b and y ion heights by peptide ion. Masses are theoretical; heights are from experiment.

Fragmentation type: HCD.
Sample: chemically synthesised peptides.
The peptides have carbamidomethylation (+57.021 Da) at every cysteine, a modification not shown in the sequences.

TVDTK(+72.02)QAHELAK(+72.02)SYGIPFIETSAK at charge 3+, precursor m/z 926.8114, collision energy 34
147.113 42 <y1>
201.123 39 <b2>
218.150 12 <y2>
305.182 13 <y3>
316.150 13 <b3>
406.230 20 <y4>
446.742 8 <y8^2>
535.272 23 <y5>
648.356 14 <y6>
795.425 12 <y7>
892.477 100 <y8>
953.469 9 <b8>
1062.583 28 <y10>
1082.511 22 <b9>
1195.595 20 <b10>
1225.646 13 <y11>
1266.632 36 <b11>
1466.749 8 <b12>

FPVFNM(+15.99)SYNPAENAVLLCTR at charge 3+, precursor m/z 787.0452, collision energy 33
175.119 67 <y1>
245.128 69 <b2>
276.167 21 <y2>
344.197 100 <b3>
934.935 33 <y16^2>

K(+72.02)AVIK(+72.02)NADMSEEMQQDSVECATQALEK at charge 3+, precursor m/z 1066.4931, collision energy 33
147.113 29 <y1>
272.160 33 <b2>
276.155 31 <y2>
371.229 100 <b3>
389.239 34 <y3>
399.740 4 <b6^2>
435.258 7 <b7^2>
460.277 54 <y4>
484.313 37 <b4>
492.772 13 <b8^2>
558.292 4 <b9^2>
588.335 27 <y5>
601.808 5 <b10^2>
675.814 3 <y12^2>
684.429 36 <b5>
689.383 46 <y6>
730.851 9 <b12^2>
760.420 34 <y7>
798.472 16 <b6>
869.509 28 <b7>
984.536 46 <b8>
1115.577 22 <b9>
1202.609 12 <b10>
1331.651 12 <b11>
1460.694 28 <b12>
1591.734 7 <b13>

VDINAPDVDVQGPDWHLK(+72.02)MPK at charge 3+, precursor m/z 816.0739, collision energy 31
147.113 11 <y1>
215.103 70 <b2>
244.166 100 <y2>
328.187 13 <b3>
375.206 44 <y3>
413.236 2 <y6^2>
442.230 26 <b4>
513.267 50 <b5>
575.322 22 <y4>
610.320 6 <b6>
612.316 8 <y9^2>
640.826 10 <y10^2>
688.406 27 <y5>
704.856 1 <y11^2>
725.346 6 <b7>
754.390 1 <y12^2>
811.903 10 <y13^2>
824.415 2 <b8>
825.465 10 <y6>
861.438 17 <y14^2>
918.951 2 <y15^2>
939.442 1 <b9>
967.477 63 <y16^2>
1002.996 8 <y17^2>
1011.544 13 <y7>
1036.508 2 <b18^2>
1060.017 5 <y18^2>
1126.571 8 <y8>
1150.554 1 <b20^2>
1166.569 4 <b11>
1223.624 25 <y9>
1280.646 65 <y10>
1408.704 24 <y11>
1507.773 8 <y12>
1622.800 8 <y13>
1721.868 2 <y14>

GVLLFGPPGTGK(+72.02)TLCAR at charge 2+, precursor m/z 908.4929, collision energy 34
157.097 14 <b2>
175.119 34 <y1>
270.181 64 <b3>
383.265 10 <b4>
643.830 100 <y12^2>
877.456 6 <y7>
1035.525 10 <y9>
1286.652 90 <y12>

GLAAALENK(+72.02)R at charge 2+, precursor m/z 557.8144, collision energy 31
171.113 28 <b2>
175.119 100 <y1>
242.150 29 <b3>
313.187 20 <b4>
366.206 18 <y5^2>
384.224 7 <b5>
437.243 3 <y7^2>
489.278 22 <y3>
618.321 36 <y4>
731.405 32 <y5>
802.442 16 <y6>
873.479 28 <y7>
944.516 4 <y8>

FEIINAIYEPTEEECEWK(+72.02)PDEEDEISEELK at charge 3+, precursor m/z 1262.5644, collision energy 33
147.113 18 <y1>
260.197 31 <y2>
277.118 17 <b2>
389.239 12 <y3>
605.314 30 <y5>
1220.553 19 <y10>
1283.570 18 <b20^2>
1432.633 100 <y12>

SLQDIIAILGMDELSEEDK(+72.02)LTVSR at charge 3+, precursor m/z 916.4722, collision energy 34
175.119 80 <y1>
201.123 40 <b2>
262.151 67 <y2>
329.182 33 <b3>
361.219 34 <y3>
444.209 48 <b4>
462.267 78 <y4>
557.293 55 <b5>
575.351 52 <y5>
670.377 17 <b6>
741.414 39 <b7>
775.467 42 <y6>
854.498 8 <b8>
890.494 40 <y7>
1019.537 46 <y8>
1148.579 39 <y9>
1235.611 100 <y10>
1348.695 42 <y11>
1477.738 10 <y12>
1592.765 16 <y13>

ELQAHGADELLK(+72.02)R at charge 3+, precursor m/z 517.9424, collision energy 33
175.119 26 <y1>
188.121 1 <y2^2>
243.134 5 <b2>
244.663 9 <y3^2>
301.205 4 <y4^2>
354.177 2 <b7^2>
371.193 1 <b3>
375.235 48 <y2>
411.691 1 <b8^2>
442.230 1 <b4>
488.319 100 <y3>
555.799 20 <y9^2>
579.289 1 <b5>
591.317 7 <y10^2>
601.403 33 <y4>
636.310 1 <b6>
655.347 2 <y11^2>
707.347 1 <b7>
711.889 2 <y12^2>
730.446 12 <y5>
822.374 4 <b8>
845.473 9 <y6>
916.510 5 <y7>
951.417 7 <b9>
973.531 22 <y8>
1064.501 1 <b10>
1110.590 5 <y9>
1181.627 1 <y10>

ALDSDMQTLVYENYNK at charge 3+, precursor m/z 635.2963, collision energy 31
147.113 93 <y1>
185.128 49 <b2>
261.156 39 <y2>
300.155 18 <b3>
387.187 17 <b4>
415.688 2 <y6^2>
424.219 21 <y3>
465.222 7 <y7^2>
502.214 14 <b5>
521.764 2 <y8^2>
538.262 49 <y4>
633.255 16 <b6>
667.305 39 <y5>
761.313 5 <b7>
830.368 100 <y6>
862.361 19 <b8>
929.436 71 <y7>
1042.520 15 <y8>
1143.568 7 <y9>
1271.627 4 <y10>

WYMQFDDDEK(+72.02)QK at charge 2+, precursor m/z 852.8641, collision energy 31
147.113 42 <y1>
275.171 18 <y2>
350.150 100 <b2>
475.209 7 <y7^2>
475.287 32 <y3>
481.190 17 <b3>
604.330 35 <y4>
612.773 2 <y9^2>
719.357 13 <y5>
756.317 38 <b5>
834.384 36 <y6>
949.411 69 <y7>
1096.479 48 <y8>
1224.538 15 <y9>
1355.578 38 <y10>
1518.642 13 <y11>

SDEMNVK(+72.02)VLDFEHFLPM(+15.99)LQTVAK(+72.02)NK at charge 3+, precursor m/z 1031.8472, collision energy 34
131.081 4 <y2^2>
147.113 12 <y1>
203.066 70 <b2>
261.156 40 <y2>
332.109 100 <b3>
461.272 35 <y3>
463.149 11 <b4>
532.309 48 <y4>
577.192 18 <b5>
609.332 14 <y10^2>
631.377 16 <y5>
676.261 35 <b6>
732.425 25 <y6>
807.937 8 <y13^2>
860.484 11 <y7>
876.377 7 <b7>
973.568 13 <y8>
975.445 3 <b8>
1003.506 8 <y16^2>
1060.048 8 <y17^2>
1088.529 23 <b9>
1109.583 11 <y18^2>
1120.603 7 <y9>
1209.641 18 <y19^2>
1217.656 64 <y10>
1330.740 14 <y11>
1477.808 9 <y12>
1614.867 6 <y13>
1743.910 4 <y14>

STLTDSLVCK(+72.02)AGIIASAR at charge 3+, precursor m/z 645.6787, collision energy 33
175.119 12 <y1>
189.087 10 <b2>
246.156 5 <y2>
259.158 2 <y5^2>
302.171 3 <b3>
315.700 1 <y6^2>
333.188 14 <y3>
403.219 4 <b4>
404.225 38 <y4>
479.788 2 <y9^2>
517.309 59 <y5>
518.246 2 <b5>
605.278 3 <b6>
630.393 14 <y6>
687.415 100 <y7>
718.362 5 <b7>
758.452 65 <y8>
817.430 7 <b8>
958.568 21 <y9>

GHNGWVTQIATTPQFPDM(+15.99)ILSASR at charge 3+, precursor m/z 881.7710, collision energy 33
175.119 75 <y1>
195.088 29 <b2>
333.188 15 <y3>
366.152 14 <b4>
420.220 20 <y4>
503.255 20 <y9^2>
533.304 32 <y5>
576.790 17 <y10^2>
646.388 12 <y6>
651.300 17 <b6>
682.341 13 <b13^2>
689.345 18 <y12^2>
880.406 33 <b8>
908.451 17 <y8>
993.490 100 <b9>
1005.503 60 <y9>
1046.541 22 <y19^2>
1152.572 24 <y10>
1165.575 14 <b11>
1266.623 17 <b12>
1280.630 39 <y11>
1363.675 34 <b13>
1377.683 30 <y12>